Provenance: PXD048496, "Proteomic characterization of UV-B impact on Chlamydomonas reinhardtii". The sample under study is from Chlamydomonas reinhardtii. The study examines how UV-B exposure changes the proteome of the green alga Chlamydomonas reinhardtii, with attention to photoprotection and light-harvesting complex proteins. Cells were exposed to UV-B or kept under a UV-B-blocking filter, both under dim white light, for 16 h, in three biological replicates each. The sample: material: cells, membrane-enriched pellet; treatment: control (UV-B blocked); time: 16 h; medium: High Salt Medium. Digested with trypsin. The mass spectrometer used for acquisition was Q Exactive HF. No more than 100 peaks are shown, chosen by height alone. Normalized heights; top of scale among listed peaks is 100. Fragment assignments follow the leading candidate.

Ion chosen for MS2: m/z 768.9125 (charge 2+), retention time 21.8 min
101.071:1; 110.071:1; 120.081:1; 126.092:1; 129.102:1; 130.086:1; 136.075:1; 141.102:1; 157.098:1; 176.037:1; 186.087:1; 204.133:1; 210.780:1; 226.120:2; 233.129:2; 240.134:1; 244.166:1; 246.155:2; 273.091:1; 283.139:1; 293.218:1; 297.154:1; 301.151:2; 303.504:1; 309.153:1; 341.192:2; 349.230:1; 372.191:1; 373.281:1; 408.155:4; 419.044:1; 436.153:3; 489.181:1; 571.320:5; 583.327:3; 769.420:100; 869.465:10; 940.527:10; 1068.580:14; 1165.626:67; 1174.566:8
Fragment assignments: 571.320 y5, 940.527 y9, 1068.580 y11, 1165.626 y12, 583.327 y12++, 301.151 b3, 372.191 b4, 283.139 b3-H2O, 186.087 internal-NA, 226.120 internal-APG, 297.154 internal-APGA
Proposed peptide: VSNAPGAANLAPIGER
Conf.: 90%
Modified residues: none
Formula: C65H109N21O22
Calculated mass: 1535.8056 Da
Mass error: +3.1 ppm
Backbone bonds with an ion: 5 of 15
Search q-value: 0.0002
From protein: SBP-type domain-containing protein (CHLRE_02g112750v5, A0A2K3E338)
Position in protein: 1530-1545
Protein's organism: Chlamydomonas reinhardtii
Precursor neutral mass: 1535.810 Da
Order taken from the database: V1-N3, G6-A7, A8-A11, P12-R16